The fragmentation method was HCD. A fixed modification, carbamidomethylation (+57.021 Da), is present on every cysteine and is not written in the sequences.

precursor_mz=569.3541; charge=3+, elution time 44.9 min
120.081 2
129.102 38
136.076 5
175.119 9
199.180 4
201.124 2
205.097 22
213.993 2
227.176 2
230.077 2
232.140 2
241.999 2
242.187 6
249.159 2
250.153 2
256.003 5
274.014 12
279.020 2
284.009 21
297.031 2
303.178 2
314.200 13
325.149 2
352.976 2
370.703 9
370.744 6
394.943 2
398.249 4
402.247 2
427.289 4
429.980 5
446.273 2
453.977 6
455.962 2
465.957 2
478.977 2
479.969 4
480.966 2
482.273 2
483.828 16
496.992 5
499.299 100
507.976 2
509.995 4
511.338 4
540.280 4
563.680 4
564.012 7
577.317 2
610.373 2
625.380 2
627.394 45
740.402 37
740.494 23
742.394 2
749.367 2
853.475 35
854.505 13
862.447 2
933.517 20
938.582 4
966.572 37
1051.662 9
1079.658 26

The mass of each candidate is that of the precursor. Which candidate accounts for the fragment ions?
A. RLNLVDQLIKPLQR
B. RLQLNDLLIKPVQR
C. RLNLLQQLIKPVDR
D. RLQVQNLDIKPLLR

Candidate B: RLQLNDLLIKPVQR. b and y ions matched to peaks: 3 for A, 18 for B, 2 for C and 4 for D.

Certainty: confident
Assigned peaks: y1 = 175.119, internal LL-CO = 199.180, internal LL = 227.176, internal ND = 230.077, internal IK = 242.187, y4²⁺ = 250.153, y2 = 303.178, y5²⁺ = 314.200, b6²⁺ = 370.703, y6²⁺ = 370.744, b3 = 398.249, y3 = 402.247, y7²⁺ = 427.289, y4-NH3 = 482.273, y8²⁺ = 483.828, y4 = 499.299, b4 = 511.338, precursor-NH3³⁺ = 563.680, precursor-NH3³⁺ 13C = 564.012, y5-NH3 = 610.373, b5 = 625.380, y5 = 627.394, b6 = 740.402, b7 = 853.475, a8 = 938.582, b8 = 966.572, a9 = 1051.662, b9 = 1079.658